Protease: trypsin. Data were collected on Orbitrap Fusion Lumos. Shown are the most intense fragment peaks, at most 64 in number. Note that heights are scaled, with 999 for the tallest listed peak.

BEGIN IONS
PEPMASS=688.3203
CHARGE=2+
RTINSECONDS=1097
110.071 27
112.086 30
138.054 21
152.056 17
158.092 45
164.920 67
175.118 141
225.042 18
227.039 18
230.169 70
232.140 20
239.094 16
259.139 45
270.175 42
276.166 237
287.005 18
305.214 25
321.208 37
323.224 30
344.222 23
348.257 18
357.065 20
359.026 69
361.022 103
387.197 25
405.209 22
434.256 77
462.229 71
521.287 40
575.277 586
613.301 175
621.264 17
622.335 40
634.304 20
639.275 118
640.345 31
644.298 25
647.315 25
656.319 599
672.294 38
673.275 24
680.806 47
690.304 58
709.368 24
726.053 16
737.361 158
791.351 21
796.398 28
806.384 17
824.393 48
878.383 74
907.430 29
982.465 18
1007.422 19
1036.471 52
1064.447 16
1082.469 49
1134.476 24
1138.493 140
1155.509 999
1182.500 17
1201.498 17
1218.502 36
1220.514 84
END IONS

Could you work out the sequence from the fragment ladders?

With a charge of 2+, the precursor at m/z 688.3203 amounts to 1374.626 Da as a neutral molecule.

Stepping through the y ions from the C-terminus, beginning from water plus a proton (19.018):
y1 175.118: +156.100 = R
y2 276.166: +101.048 = T
y3 405.209: +129.043 = E
y5 639.275: +234.066 = a mass that would fit M(+15.99) + S
Between the last y ion and the whole peptide (MH+): 736.36 = a gap, not read here

Reading the b ions from the N-terminus, with a proton (1.007) as the start:
b1 434.256: +433.249 = E with the terminal +304.21
b2 521.287: +87.031 = S
b3 622.335: +101.048 = T
b4 737.361: +115.026 = perhaps D
b5 824.393: +87.032 = S

Given the precursor mass, the b ion at 824.393 and the y ion at 405.209 break bonds that are 147.04 apart: M(+15.99)

Together the steps give [TMTpro]-EST{115.026}SM[Oxidation]ETR, with each open stretch written as its mass.

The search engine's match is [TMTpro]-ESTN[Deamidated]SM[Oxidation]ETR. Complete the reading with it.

Gap 115.026 -> N[Deamidated] (115.027)
Peptide mass: 1374.626 Da (calculated).

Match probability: 99%
Peak labels: 656.32 = precursor-CH4SO++ | 575.28 = y5-CH4SO | 276.17 = y2 | 737.36 = b4 | 175.12 = y1 | 639.28 = y5 | 434.26 = b1 | 878.38 = y8-CH4SO | 690.30 = y6-CH4SO | 1036.47 = b7-CH4SO | 1082.47 = b7-H2O | 824.39 = b5 | 259.14 = y2-NH3 | 158.09 = y1-NH3 | 521.29 = b2 | 622.34 = b3 | 112.09 = imm. R-NH3 | 907.43 = b6-CH4SO | 796.40 = a5 | 387.20 = y3-H2O | 305.21 = intact tag | 709.37 = a4 | 405.21 = y3 | 791.35 = y7-CH4SO | 806.38 = b5-H2O | 621.26 = y5-H2O